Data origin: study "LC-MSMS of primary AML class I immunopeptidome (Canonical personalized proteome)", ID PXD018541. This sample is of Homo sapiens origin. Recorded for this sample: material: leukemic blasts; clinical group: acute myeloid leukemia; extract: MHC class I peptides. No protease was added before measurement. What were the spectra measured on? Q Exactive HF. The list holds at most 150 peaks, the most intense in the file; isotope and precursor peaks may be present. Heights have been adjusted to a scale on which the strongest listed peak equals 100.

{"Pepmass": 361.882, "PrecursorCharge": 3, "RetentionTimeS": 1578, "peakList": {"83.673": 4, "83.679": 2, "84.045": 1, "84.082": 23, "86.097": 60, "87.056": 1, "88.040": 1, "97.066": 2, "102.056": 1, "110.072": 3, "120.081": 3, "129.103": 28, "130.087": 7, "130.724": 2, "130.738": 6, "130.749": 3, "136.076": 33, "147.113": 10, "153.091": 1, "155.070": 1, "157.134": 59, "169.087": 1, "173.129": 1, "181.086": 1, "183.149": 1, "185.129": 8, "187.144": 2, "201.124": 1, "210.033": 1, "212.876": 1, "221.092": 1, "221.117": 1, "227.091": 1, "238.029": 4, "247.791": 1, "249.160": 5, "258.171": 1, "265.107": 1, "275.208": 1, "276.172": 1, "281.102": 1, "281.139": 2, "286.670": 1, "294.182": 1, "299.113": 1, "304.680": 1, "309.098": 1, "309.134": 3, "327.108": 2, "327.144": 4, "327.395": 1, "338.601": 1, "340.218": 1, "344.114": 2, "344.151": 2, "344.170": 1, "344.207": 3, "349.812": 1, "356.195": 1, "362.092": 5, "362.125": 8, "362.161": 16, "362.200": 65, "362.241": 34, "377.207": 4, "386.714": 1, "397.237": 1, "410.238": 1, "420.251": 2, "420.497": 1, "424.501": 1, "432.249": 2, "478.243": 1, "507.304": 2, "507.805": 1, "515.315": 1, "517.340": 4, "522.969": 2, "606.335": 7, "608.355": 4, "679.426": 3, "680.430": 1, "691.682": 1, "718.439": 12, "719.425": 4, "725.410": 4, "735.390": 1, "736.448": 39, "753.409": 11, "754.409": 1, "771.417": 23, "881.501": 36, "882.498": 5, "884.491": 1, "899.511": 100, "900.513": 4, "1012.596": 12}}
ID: AIYGTRKFK [near certain, 99%]
Mods: none
Monoisotopic mass: 1082.6237 Da
Bond coverage: 6 of 8
Source protein: Macrophage-expressed gene 1 protein (MPEG1, Q2M385)
Position in protein: 675-683
Observed mass: 1082.624 Da
Order not shown by the fragments: T5-K7
Interpreted peaks: y7 (899.511), imm. L/I (86.097), a2 (157.134), y6 (736.448), y7-H2O (881.501), imm. Y (136.076), y1-H2O (129.103), imm. K-NH3 (84.082), y8 (1012.596), y6-H2O (718.439), y1 (147.113), b2 (185.129), y1-NH3 (130.087), y7-H2O isotope (882.498), y7 isotope (900.513), y6-NH3 (719.425), imm. F (120.081), y5 (679.426), int. YG (221.092), y2 (294.182), y5++ (340.218), int. YGTR (478.243), y2-H2O (276.172), y5 isotope (680.430)